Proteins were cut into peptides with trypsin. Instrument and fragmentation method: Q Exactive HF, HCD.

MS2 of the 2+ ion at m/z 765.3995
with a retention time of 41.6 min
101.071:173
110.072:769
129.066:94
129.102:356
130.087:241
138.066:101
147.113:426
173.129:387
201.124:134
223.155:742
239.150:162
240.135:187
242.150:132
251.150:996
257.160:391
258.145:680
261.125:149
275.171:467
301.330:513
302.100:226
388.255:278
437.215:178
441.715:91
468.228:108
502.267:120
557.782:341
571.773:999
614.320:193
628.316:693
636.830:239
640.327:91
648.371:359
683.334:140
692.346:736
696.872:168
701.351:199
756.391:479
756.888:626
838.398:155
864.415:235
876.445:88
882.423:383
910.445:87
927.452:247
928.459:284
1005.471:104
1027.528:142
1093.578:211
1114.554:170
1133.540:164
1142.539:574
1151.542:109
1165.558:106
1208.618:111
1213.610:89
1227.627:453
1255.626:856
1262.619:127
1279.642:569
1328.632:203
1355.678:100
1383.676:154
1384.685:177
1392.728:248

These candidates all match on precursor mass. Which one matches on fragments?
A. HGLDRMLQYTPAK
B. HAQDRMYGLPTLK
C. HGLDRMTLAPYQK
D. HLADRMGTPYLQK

Option D. Count of matched b and y ions: 7 for A, 5 for B, 8 for C and 20 for D.

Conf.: high
Explained peaks: y1 = 147.113; y2 = 275.171; y3 = 388.255; y5 = 648.371; y9 = 1093.578; y10 = 1208.618; y11 = 1279.642; y11^2 = 640.327; y12 = 1392.728; y12^2 = 696.872; b2 = 251.150; b4 = 437.215; b8 = 882.423; b8^2 = 441.715; b10 = 1142.539; b10^2 = 571.773; b11 = 1255.626; b11^2 = 628.316; b12 = 1383.676; b12^2 = 692.346; y1-H2O = 129.102; y1-NH3 = 130.087; y2-H2O = 257.160; y2-NH3 = 258.145; y11-NH3 = 1262.619; b8-H2O = 864.415; b12-H2O^2 = 683.334; a2 = 223.155; a11 = 1227.627; precursor-H2O^2 = 756.391; precursor-NH3^2 = 756.888; internal-LQ = 242.150; internal-PY = 261.125; internal-PYLQ = 502.267; Q immonium = 101.071; H immonium = 110.072; b12 M+1 = 1384.685